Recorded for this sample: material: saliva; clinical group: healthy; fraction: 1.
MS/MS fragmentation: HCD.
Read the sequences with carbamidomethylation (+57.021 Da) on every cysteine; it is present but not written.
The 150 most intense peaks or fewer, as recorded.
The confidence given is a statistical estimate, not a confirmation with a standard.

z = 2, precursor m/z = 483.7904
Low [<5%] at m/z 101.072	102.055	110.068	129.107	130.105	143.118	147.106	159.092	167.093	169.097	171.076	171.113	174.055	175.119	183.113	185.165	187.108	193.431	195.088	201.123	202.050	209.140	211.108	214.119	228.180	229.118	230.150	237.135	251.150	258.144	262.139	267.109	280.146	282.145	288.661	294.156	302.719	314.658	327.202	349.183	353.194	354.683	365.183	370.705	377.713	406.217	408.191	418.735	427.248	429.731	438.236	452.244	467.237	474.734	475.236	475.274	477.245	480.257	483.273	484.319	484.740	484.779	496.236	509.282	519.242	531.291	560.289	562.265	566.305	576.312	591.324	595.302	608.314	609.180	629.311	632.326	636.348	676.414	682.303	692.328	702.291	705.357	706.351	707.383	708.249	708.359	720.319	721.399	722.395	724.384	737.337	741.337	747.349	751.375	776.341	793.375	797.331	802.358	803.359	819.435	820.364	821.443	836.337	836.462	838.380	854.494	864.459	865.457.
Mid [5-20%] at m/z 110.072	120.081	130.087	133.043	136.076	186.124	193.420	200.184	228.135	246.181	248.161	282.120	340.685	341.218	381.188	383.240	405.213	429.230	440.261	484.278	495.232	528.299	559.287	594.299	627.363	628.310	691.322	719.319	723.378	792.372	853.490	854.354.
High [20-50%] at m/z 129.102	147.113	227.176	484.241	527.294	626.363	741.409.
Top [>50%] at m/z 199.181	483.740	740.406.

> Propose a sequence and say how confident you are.
  LLNVSGHVK (confident)

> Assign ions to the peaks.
[(110.072, "H immonium"), (129.102, "y(1)-H2O"), (130.087, "y(1)-NH3"), (130.105, "y(1)-H2O isotope"), (147.113, "y(1)"), (167.093, "internal-GH-CO"), (169.097, "internal-VS-H2O"), (186.124, "internal-NV-CO"), (187.108, "internal-VS"), (195.088, "internal-GH"), (199.181, "a(2)"), (200.184, "a(2) isotope"), (209.140, "internal-HV-CO"), (214.119, "internal-NV"), (227.176, "b(2)"), (228.135, "internal-LN"), (228.180, "b(2) isotope"), (237.135, "internal-HV"), (246.181, "y(2)"), (282.120, "internal-SGH"), (294.156, "internal-GHV"), (327.202, "internal-LNV"), (341.218, "b(3)"), (370.705, "y(7)++"), (381.188, "internal-VSGH"), (383.240, "y(3)"), (418.735, "y(8)-NH3++"), (427.248, "y(8)++"), (440.261, "y(4)"), (475.274, "parent-NH3++"), (509.282, "y(5)-H2O"), (527.294, "y(5)"), (528.299, "y(5) isotope"), (626.363, "y(6)"), (627.363, "y(6) isotope"), (721.399, "b(7)"), (722.395, "y(7)-H2O"), (723.378, "y(7)-NH3"), (724.384, "y(7)-NH3 isotope"), (740.406, "y(7)"), (741.409, "y(7) isotope"), (836.462, "y(8)-NH3"), (853.490, "y(8)"), (854.494, "y(8) isotope")]

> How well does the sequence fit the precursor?
Taking 483.7902 as the calculated m/z, the error equals +0.4 ppm.

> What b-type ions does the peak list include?
b2, b3 and b7.